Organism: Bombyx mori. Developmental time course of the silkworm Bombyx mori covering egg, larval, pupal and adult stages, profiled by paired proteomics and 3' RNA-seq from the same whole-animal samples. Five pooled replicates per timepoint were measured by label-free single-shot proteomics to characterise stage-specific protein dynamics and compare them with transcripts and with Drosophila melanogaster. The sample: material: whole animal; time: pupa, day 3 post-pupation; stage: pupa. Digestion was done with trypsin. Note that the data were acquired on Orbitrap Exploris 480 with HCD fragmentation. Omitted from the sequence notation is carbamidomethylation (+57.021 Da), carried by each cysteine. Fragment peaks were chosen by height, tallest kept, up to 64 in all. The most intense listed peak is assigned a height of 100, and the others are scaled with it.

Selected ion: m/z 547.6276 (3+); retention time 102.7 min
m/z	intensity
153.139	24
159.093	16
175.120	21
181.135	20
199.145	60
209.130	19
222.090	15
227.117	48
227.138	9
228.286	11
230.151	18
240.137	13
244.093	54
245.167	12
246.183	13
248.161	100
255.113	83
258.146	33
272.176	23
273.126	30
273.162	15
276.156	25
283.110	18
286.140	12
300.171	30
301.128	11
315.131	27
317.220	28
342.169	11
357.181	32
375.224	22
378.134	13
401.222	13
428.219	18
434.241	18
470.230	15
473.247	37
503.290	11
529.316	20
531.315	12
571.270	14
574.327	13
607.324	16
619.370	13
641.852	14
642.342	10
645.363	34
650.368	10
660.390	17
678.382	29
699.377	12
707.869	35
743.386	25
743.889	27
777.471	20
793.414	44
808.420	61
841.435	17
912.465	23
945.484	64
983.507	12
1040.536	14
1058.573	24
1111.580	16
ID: [Acetyl]-LADQLLHYAAQVEK
Reliability: 80%
Competing matches: something unlisted (prob. 20%)
What each peak is: 199.15: a2 | 209.13: b2-H2O | 227.14: b2 | 258.15: y2-H2O | 276.16: y2 | 315.13: int(ADQ) | 342.17: b3 | 357.18: int(DQL) | 375.22: y3 | 428.22: int(ADQL) | 470.23: b4 | 473.25: y8++ | 503.29: y4 | 574.33: y5 | 641.85: y11-NH3++ | 645.36: y6 | 650.37: y11++ | 678.38: b6-H2O | 707.87: y12++ | 743.39: y13++ | 743.89: y13++ isotope | 808.42: y7 | 945.48: y8 | 1040.54: y9-H2O | 1058.57: y9